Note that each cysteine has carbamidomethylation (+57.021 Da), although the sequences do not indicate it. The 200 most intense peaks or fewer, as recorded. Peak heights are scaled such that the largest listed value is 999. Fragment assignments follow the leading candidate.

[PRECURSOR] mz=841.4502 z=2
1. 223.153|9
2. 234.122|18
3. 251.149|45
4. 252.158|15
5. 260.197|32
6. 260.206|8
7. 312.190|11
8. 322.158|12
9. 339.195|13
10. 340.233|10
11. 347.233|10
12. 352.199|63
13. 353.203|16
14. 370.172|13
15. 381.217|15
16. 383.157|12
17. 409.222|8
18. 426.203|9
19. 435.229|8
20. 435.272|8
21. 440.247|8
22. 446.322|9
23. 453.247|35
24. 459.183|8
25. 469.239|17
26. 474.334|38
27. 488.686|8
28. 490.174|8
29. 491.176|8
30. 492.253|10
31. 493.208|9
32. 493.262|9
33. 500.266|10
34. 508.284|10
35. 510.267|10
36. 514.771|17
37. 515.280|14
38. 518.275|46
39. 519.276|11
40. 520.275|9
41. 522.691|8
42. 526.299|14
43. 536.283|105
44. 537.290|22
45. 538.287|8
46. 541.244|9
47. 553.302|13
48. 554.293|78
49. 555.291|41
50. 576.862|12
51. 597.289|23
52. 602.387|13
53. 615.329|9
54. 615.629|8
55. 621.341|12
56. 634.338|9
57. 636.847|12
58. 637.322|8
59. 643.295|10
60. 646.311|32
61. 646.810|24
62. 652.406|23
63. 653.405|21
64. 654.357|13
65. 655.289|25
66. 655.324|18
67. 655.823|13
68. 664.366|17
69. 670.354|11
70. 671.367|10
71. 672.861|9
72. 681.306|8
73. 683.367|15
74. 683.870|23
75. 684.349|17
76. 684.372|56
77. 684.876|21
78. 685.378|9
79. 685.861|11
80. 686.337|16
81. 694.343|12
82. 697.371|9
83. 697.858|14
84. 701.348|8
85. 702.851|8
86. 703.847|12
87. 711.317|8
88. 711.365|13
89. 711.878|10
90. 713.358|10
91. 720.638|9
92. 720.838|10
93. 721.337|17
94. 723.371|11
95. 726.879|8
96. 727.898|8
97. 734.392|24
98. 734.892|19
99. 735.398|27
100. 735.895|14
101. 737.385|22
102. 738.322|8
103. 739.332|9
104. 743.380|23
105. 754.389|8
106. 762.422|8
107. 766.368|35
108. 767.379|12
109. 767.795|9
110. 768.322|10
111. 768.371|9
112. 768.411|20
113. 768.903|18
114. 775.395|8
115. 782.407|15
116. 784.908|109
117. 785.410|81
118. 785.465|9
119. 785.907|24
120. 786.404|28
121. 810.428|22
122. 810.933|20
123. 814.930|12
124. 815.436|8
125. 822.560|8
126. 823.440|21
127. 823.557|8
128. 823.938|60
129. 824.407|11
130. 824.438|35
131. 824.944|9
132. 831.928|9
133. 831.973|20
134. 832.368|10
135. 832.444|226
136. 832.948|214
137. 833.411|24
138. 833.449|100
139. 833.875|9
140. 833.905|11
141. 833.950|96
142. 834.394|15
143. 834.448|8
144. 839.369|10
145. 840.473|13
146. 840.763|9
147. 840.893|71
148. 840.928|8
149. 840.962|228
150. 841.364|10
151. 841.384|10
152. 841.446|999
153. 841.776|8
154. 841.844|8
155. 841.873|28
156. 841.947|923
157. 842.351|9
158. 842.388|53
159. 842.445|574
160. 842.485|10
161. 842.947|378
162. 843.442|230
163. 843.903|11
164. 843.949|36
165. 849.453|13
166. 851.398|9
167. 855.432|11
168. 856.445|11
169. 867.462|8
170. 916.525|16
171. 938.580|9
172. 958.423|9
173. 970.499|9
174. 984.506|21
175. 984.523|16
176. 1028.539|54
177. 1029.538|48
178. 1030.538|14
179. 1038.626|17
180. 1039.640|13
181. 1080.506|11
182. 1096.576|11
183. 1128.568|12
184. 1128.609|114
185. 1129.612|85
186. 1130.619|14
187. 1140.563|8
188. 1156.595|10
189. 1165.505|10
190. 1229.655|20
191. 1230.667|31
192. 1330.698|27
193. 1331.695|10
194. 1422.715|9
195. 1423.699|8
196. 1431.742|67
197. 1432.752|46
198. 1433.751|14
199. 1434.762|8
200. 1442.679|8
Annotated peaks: a2+ (223.153) | b2+ (251.149) | y2+ (260.197) | b3+ (352.199) | b3+ iso1 (353.203) | b4-H2O+ (435.229) | b4+ (453.247) | y4+ (474.334) | a5+ (526.299) | b5-H2O+ (536.283) | b5-H2O+ iso1 (537.290) | b5+ (554.293) | b5+ iso1 (555.291) | y5+ (602.387) | y10++ (615.329) | b11-H2O++ (646.311) | b11-H2O++ iso1 (646.810) | int(PDWQQ) (655.289) | b11++ (655.324) | b11++ iso1 (655.823) | b12-H2O++ (702.851) | b7+ (766.368) | b13++ (768.411) | y13++ (784.908) | y13++ iso1 (785.410) | y13++ iso2 (785.907) | y13++ iso3 (786.404) | prec-H2O++ (832.444) | prec-H2O++ iso1 (832.948) | prec-H2O++ iso2 (833.449) | prec-H2O++ iso3 (833.950) | prec++ (841.446) | y7+ (916.525) | b9+ (1080.506) | y9+ (1128.609) | y9+ iso1 (1129.612) | y9+ iso2 (1130.619) | y10+ (1229.655) | y10+ iso1 (1230.667) | y11+ (1330.698) | y11+ iso1 (1331.695) | b12+ (1422.715) | y12+ (1431.742) | y12+ iso1 (1432.752) | y12+ iso2 (1433.751) | y12+ iso3 (1434.762)
Match: LHTTTPDWQQTILK (firm)
Formula: C76H120N20O23
Calculated monoisotopic mass: 1680.8835 Da
Precursor error: +1.4 ppm
Share of listed intensity explained: 41%
Backbone bonds with an ion: 11 of 13
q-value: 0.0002
Observed mass: 1680.886 Da

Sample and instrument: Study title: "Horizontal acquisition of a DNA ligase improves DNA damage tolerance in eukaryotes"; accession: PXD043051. The sample was taken from Adineta vaga. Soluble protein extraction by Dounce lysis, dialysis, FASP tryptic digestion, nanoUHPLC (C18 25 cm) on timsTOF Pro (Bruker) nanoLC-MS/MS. Experimental condition: material: whole animal soluble protein extract. Protease: trypsin. The mass spectrometer was timsTOF Pro.